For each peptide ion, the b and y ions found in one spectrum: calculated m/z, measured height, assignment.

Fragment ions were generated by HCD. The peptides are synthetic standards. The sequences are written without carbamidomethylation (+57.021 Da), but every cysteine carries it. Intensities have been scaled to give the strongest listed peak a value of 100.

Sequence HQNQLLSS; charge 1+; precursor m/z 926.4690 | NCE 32
266.125 78 b2
380.168 33 b3
508.226 82 b4
621.310 100 b5
734.394 60 b6
821.426 18 b7

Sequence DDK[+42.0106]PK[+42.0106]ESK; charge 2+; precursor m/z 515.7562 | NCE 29
147.113 32 y1
231.061 5 b2
234.145 10 y2
334.666 1 b5^2
363.187 5 y3
400.729 24 y6^2
401.167 26 b3
533.293 5 y4
630.346 100 y5
668.325 5 b5
800.451 10 y6
915.478 6 y7

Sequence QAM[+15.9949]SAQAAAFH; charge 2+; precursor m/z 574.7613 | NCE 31
156.077 100 y1
200.103 17 b2
303.145 37 y2
347.138 5 b3
358.180 2 y7^2
374.182 22 y3
445.219 24 y4
475.213 7 y9^2
516.257 38 y5
644.315 24 y6
704.303 3 b7
715.352 21 y7
802.384 33 y8
846.377 2 b9
949.420 15 y9
1020.457 5 y10

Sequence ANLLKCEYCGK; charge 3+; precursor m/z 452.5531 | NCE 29
147.113 15 y1
186.087 56 b2
204.134 22 y2
264.118 2 y4^2
299.171 8 b3
364.165 39 y3
408.654 4 y6^2
472.702 100 y7^2
527.228 38 y4
529.244 63 y8^2
585.786 48 y9^2
642.807 27 y10^2
656.271 23 y5
816.302 87 y6
944.396 35 y7
1057.480 9 y8

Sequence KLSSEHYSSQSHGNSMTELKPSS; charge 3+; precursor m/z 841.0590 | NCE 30
193.082 5 y2
242.186 9 b2
290.135 100 y3
329.218 2 b3
416.250 1 b4
418.230 14 y4
531.314 5 y5
545.293 5 b5
617.789 2 b11^2
644.304 4 y12^2
682.352 7 b6
686.318 6 b12^2
687.820 2 y13^2
714.829 5 b13^2
771.850 6 b14^2
795.365 2 y15^2
815.366 6 b15^2
838.881 3 y16^2
845.415 6 b7
880.886 5 b16^2
920.413 2 y17^2
931.410 8 b17^2
988.942 4 y18^2
995.932 39 b18^2
1019.479 2 b9
1052.474 41 b19^2
1053.463 10 y19^2
1093.519 2 y10
1096.979 2 y20^2
1116.521 38 b20^2
1140.495 7 y21^2
1147.538 3 b10
1150.541 5 y11
1197.037 3 y22^2
1234.570 3 b11
1371.629 1 b12

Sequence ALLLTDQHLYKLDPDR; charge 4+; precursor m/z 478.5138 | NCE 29
175.119 19 y1
185.128 33 b2
298.213 7 b3
372.206 4 y6^2
387.199 65 y3
428.895 1 y10^3
453.738 2 y7^2
467.237 3 y11^3
500.920 18 y12^3
502.226 10 y4
510.280 2 y8^2
538.614 24 y13^3
576.309 6 y14^3
578.809 9 y9^2
615.310 12 y5
642.838 11 y10^2
700.352 21 y11^2
743.405 9 y6
750.876 100 y12^2
807.418 23 y13^2
906.468 11 y7
1019.552 5 y8
1156.611 1 y9

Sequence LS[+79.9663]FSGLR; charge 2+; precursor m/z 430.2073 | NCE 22
175.119 11 y1
281.090 44 b2
288.203 2 y2
290.166 9 y5^2
345.224 29 y3
428.158 1 b3
432.257 92 y4
515.190 1 b4
579.325 100 y5
746.323 63 y6

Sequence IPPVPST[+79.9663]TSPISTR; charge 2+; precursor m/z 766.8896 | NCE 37
175.119 24 y1
211.144 100 b2
308.197 15 b3
363.199 7 y3
407.265 9 b4
563.761 16 y10^2
573.336 21 y5
660.367 34 y6
710.348 33 y13^2
1126.514 24 y10
1322.635 12 y12

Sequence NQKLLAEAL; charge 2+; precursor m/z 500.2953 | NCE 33
132.102 100 y1
203.139 79 y2
243.109 25 b2
332.182 3 y3
334.708 4 b6^2
371.204 7 b3
399.229 8 b7^2
403.219 2 y4
484.288 26 b4
597.372 21 b5
629.387 2 y6
668.409 28 b6
797.452 36 b7
868.489 17 b8